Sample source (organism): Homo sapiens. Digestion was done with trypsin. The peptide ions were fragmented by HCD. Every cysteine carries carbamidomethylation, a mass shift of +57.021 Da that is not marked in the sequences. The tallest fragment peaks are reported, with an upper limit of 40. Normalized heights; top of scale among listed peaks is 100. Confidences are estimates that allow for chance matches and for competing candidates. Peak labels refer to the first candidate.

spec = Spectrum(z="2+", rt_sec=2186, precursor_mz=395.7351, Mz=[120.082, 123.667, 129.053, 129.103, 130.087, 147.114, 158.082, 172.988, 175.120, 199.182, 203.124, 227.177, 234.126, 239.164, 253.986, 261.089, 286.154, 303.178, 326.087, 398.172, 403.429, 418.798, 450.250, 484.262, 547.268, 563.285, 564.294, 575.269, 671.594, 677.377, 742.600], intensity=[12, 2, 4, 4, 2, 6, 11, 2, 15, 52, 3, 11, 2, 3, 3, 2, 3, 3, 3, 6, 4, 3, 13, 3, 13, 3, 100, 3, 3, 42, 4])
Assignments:
mz,ion
175.120,y1
303.178,y2
450.250,y3
564.294,y4
677.377,y5
227.177,b2
286.154,y2-NH3
547.268,y4-NH3
199.182,a2
120.082,immonium F
Sequence: LLNFQR - likely, 80% or IINFQR - long shot, 15%
Mass alone cannot separate the I and L versions.
Measured neutral mass: 789.456 Da